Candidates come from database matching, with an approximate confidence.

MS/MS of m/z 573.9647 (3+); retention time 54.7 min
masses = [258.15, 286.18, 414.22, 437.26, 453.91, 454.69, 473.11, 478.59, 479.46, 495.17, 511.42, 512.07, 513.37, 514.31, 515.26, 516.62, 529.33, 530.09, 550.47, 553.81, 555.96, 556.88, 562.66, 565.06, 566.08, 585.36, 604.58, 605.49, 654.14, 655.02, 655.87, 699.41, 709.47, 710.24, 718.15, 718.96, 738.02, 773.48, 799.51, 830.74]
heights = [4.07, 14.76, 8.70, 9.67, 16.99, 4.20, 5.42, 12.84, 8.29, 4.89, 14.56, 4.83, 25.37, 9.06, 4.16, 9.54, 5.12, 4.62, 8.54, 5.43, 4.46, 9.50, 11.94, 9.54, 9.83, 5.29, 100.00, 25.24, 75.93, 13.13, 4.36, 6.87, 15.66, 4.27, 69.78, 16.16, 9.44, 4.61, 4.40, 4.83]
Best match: DGLQVWDVHGNPVQR, very high, 99%
Modifications: none | Elemental formula: C75H114N24O23 | Monoisotopic mass: 1718.8489 Da | Precursor mass error: +13.6 ppm | Share of listed intensity explained: 60% | Observed mass: 1718.872 Da
Peak labels: 453.91 (y8++), 511.42 (y9++), 604.58 (y10++), 654.14 (y11++), 718.15 (y12++), 286.18 (b3), 414.22 (b4), 513.37 (b5), 699.41 (b6), 773.48 (b14++), 258.15 (a3), 514.31 (b5 isotope)

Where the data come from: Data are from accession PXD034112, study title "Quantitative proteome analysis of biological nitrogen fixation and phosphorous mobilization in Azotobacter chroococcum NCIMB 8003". Recorded for this sample: organism: Azotobacter chroococcum; strain: NCIMB 8003; material: cells. The protein sample was treated with trypsin for digestion. How were the spectra acquired? On Orbitrap Fusion, using CID. The fragment scans are low resolution (about ±0.5 m/z).